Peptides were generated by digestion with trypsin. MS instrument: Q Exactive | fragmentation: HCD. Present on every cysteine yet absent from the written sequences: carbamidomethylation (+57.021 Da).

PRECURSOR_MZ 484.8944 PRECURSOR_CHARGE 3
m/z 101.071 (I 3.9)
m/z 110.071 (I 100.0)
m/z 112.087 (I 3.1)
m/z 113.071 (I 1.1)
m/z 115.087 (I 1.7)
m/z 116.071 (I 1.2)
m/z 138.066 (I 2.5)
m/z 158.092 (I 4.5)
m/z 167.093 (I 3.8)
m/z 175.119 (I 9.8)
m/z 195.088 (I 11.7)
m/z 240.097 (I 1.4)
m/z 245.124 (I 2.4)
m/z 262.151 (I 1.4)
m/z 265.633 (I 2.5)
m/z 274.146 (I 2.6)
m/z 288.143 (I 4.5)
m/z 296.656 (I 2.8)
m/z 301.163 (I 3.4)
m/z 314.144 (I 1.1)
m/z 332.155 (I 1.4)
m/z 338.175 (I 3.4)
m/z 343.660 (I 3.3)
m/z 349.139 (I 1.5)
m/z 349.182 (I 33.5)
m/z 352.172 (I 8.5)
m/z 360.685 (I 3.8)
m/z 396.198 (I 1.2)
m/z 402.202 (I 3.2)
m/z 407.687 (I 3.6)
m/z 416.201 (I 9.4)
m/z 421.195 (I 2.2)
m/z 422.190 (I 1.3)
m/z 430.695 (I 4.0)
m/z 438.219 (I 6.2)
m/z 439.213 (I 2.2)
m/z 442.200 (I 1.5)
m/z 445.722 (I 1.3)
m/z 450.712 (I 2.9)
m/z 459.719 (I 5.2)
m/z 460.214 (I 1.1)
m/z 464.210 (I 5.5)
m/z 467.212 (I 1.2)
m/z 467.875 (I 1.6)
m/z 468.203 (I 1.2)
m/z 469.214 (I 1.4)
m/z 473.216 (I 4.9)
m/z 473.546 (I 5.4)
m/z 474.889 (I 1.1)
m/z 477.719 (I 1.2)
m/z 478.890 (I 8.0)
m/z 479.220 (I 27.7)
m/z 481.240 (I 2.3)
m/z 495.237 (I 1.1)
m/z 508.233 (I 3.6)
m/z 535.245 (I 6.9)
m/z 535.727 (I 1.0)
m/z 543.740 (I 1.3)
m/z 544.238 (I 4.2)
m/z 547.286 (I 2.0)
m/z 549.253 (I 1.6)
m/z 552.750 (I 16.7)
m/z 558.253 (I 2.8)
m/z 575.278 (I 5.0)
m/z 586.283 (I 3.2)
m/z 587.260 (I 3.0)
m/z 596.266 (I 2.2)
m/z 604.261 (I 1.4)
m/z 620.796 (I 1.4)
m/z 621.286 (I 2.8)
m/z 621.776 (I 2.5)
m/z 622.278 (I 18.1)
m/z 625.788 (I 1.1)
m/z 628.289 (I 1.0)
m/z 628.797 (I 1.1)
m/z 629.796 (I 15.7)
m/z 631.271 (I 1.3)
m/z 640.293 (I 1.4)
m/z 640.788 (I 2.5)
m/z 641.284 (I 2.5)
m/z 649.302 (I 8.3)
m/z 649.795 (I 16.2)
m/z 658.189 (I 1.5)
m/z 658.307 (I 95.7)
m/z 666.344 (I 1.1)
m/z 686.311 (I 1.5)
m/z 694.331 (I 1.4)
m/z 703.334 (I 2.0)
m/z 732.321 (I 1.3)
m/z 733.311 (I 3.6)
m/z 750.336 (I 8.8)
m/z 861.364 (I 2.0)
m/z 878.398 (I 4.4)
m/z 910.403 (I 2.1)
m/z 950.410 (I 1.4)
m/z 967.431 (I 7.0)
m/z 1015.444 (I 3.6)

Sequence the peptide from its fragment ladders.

The neutral mass of the precursor (m/z 484.8944, 3+) is 1451.661 Da.

We read the y series from the C-terminus, starting from water plus a proton (19.018):
y1 175.119: +156.101 = R
y2 262.151: +87.032 = S
y3 349.182: +87.031 = S
y4 464.210: +115.028 = D
y5 535.245: +71.035 = A
y6 622.278: +87.033 = S
y7 750.336: +128.058 = Q
y8 878.398: +128.062 = Q
Difference between MH+ and the last y ion: 574.27 = a gap, left open

b-ion ladder, read starting at the N-terminus, from a single proton (1.007):
b2 195.088: +194.081 = possibly G + H (order not shown)
b4 438.219: +243.131 = possibly D + K, or R + S (order not shown)
b5 575.278: +137.059 = H
b6 703.334: +128.056 = Q

Putting the steps together: <194.081><243.131>HQQSADSSR. This is not a full sequence.

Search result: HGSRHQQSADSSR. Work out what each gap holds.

194.081 = HG (calculated 194.080)
243.131 = SR (calculated 243.133)
The peptide's calculated mass is 1451.661 Da.

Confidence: 99%
Peak assignments: Q immonium = 101.071, H immonium = 110.071, R-NH3 immonium = 112.087, y1-NH3+ = 158.092, a2+ = 167.093, y1+ = 175.119, b2+ = 195.088, y2-NH3+ = 245.124, y2+ = 262.151, b5++ = 288.143, int(GSR) = 301.163, y3-NH3+ = 332.155, b6-NH3++ = 343.660, y3+ = 349.182, b6++ = 352.172, b7-NH3++ = 407.687, b7++ = 416.201, b4-NH3+ = 421.195, y8-H2O++ = 430.695, b4+ = 438.219, b8-H2O++ = 450.712, b8++ = 459.719, y4+ = 464.210, precursor-H2O+++ = 478.890, precursor-NH3+++ = 479.220, b9++ = 495.237, y9++ = 508.233, y5+ = 535.245, b10-H2O++ = 543.740, b10-NH3++ = 544.238, a5+ = 547.286, b10++ = 552.750, b5-NH3+ = 558.253, b5+ = 575.278, y10++ = 586.283, b11-H2O++ = 587.260, b11++ = 596.266, y11-H2O++ = 620.796, y11-NH3++ = 621.286, y6+ = 622.278, y11++ = 629.796, b12-NH3++ = 631.271, y12-H2O++ = 649.302, y12-NH3++ = 649.795, y12++ = 658.307, b6-NH3+ = 686.311, b6+ = 703.334, y7-H2O+ = 732.321, y7-NH3+ = 733.311, y7+ = 750.336, y8-NH3+ = 861.364, y8+ = 878.398